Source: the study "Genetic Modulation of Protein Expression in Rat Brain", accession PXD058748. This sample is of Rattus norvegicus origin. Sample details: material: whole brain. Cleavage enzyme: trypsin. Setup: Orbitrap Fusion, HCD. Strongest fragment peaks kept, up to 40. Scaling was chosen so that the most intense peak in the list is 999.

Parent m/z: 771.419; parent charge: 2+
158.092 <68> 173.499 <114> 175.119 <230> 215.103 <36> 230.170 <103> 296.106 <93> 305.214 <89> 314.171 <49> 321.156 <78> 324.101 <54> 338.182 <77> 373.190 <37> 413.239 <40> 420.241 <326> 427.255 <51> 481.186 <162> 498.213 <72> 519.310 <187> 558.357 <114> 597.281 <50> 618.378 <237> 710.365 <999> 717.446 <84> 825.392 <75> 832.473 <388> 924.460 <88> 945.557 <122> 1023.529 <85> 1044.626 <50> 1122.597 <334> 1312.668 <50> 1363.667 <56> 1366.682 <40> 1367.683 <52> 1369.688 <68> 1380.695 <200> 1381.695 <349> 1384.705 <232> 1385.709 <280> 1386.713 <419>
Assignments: 175.119 -> y1 +R | 338.182 -> y2 +Y | 498.213 -> y3 +C(cam) | 597.281 -> y4 +V | 710.365 -> y5 +L | 825.392 -> y6 +D | 924.460 -> y7 +V | 1023.529 -> y8 +V | 1122.597 -> y9 +V | 420.241 -> b1 +(tmtpro)-D | 519.310 -> b2 +V | 618.378 -> b3 +V | 717.446 -> b4 +V | 832.473 -> b5 +D | 945.557 -> b6 +L | 1044.626 -> b7 +V | 158.092 -> y1-NH3 | 321.156 -> y2-NH3 | 481.186 -> y3-NH3 | 215.103 -> VD internal | 296.106 -> C(cam)Y-CO internal | 314.171 -> VVD internal | 324.101 -> C(cam)Y internal | 373.190 -> LVC(cam) internal | 413.239 -> VVVD internal | 427.255 -> VVDL internal | 305.214 -> tag ion
Peptide: (tmtpro)-DVVVDLVC(cam)YR
How sure: 99%
PTMs: a TMTpro tag on the N-terminus and carbamidomethylation on C8
Share of listed intensity explained: 67%
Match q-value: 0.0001
Measured neutral mass: 1540.823 Da
Order taken from the database: none